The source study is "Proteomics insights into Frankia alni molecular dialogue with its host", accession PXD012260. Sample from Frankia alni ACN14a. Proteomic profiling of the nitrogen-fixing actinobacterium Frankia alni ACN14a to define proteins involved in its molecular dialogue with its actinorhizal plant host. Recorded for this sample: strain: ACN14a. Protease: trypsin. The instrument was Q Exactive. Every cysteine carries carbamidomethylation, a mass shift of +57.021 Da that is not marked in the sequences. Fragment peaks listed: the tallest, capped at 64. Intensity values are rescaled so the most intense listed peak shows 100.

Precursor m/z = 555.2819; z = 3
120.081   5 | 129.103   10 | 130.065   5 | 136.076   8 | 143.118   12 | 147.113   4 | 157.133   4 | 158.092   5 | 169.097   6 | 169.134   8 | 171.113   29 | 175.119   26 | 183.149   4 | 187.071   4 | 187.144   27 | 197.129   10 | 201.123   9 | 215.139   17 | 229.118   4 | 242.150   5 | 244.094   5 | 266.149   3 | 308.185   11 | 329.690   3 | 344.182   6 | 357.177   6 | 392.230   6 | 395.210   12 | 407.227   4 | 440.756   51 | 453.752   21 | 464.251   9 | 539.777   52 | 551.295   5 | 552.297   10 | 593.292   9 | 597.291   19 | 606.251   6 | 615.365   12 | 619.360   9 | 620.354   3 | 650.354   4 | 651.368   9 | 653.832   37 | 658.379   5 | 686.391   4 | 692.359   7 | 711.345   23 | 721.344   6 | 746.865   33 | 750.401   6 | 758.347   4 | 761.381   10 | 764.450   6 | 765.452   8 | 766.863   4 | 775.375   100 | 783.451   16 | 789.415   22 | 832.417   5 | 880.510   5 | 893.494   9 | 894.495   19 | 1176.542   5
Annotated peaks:
ion	m/z
y1-H2O	129.10
imm Y	136.08
y1	147.11
y7^2	395.21
y3	407.23
y4	464.25
y5	593.29
b5	606.25
y6	692.36
b7-H2O	758.35
y7	789.42
precursor^2	832.42
Best hit: QQADYIGVPVEGPYK 0.90 / LGADIDGDRMPFTVR at M+1 0.05
Another sequence also explains some of the peaks.
Mods: none | Calculated monoisotopic mass: 1662.8253 Da | Precursor mass error: -0.9 ppm | Share of listed intensity explained: 12% | From protein: Adenosylhomocysteinase (ahcY, Q0RAY6) | Protein positions: 447-461 | Precursor neutral mass: 1662.824 Da